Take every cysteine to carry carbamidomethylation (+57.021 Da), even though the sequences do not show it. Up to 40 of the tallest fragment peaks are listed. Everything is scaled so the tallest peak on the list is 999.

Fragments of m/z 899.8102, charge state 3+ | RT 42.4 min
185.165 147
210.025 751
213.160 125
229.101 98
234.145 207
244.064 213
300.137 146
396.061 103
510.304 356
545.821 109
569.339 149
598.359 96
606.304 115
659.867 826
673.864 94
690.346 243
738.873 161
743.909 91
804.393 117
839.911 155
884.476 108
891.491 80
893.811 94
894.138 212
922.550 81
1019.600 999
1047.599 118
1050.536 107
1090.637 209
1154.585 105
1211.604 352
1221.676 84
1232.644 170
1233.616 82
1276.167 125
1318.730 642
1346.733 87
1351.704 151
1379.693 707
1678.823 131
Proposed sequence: IVAERPGTNS[+27.9949]TGPAPMAPPRAPGPLSK
ID confidence: 15%
Alternatives: IVAERPGTNST[+27.9949]GPAPMAPPRAPGPLSK (prob. 10%); IVAERPGT[+27.9949]NSTGPAPMAPPRAPGPLSK (prob. 10%); other (prob. 65%)
Fragment annotation for the leading candidate:
a2 185.17
b2 213.16
internal PM 229.10
y2 234.15
internal APM 300.14
y10 2+ 510.30
y11 2+ 545.82
b5 569.34
y6 598.36
b12 2+ 606.30
y13 2+ 659.87
b14 2+ 690.35
b15 2+ 738.87
y15 2+ 743.91
b16 2+ 804.39
b17 2+ 839.91
precursor-H2O 3+ 893.81
precursor-NH3 3+ 894.14
y9 922.55
y10 1019.60
b21 2+ 1050.54
y11 1090.64
b11 1154.59
b12 1211.60
y12 1221.68
b25 2+ 1232.64
b26 2+ 1276.17
y13 1318.73
a14 1351.70
b14 1379.69
b17 1678.82

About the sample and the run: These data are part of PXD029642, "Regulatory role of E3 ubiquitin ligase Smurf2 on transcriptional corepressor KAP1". The sample material stems from Homo sapiens. Sample details: strain: HEK293T; material: cells; genotype: FLAG-KAP1 overexpression. Digestion enzyme: trypsin. Acquisition: HCD on Q Exactive.